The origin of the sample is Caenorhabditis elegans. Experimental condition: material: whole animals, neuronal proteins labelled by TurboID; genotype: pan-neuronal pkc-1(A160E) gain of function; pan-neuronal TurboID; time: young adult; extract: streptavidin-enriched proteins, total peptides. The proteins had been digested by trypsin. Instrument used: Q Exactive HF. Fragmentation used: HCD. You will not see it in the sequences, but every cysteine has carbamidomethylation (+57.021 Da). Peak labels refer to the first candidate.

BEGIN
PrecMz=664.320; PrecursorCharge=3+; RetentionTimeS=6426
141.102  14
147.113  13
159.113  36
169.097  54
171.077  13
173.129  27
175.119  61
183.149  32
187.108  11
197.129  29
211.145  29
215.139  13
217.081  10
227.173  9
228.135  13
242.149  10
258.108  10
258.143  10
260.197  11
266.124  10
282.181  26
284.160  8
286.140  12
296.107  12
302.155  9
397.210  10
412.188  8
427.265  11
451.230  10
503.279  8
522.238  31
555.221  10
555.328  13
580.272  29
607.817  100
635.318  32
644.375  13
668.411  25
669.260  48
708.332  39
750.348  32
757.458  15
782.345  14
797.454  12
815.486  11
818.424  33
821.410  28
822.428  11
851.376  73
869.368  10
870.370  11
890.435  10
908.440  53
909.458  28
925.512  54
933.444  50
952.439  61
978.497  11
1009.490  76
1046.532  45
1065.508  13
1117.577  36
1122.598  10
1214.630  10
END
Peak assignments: y1 +R (175.119); y3 +FE (451.230); y4 +E (580.272); y5 +Q (708.332); y6 +L (821.410); y7 +S (908.440); y8 +T (1009.490); y9 +L (1122.598); b2 +HQ (266.124); b5 +SSD (555.221); b6 +N (669.260); b7 +L (782.345); b8 +S (869.368); y7-H2O (890.435); b8-H2O (851.376); b10-H2O (1065.508); b8 M+1 (870.370)
Proposed sequence: HQSSDNLSLTSLQEFER (confidence 0.99)
Formula: C83H131N25O32
Explained intensity: 32%
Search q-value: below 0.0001
Source protein: AO13 ankyrin (unc-44, Q17343)
Species: Caenorhabditis elegans
Neutral mass: 1989.938 Da
Stretches of unproven order: H1-Q2, S3-D5, F15-E16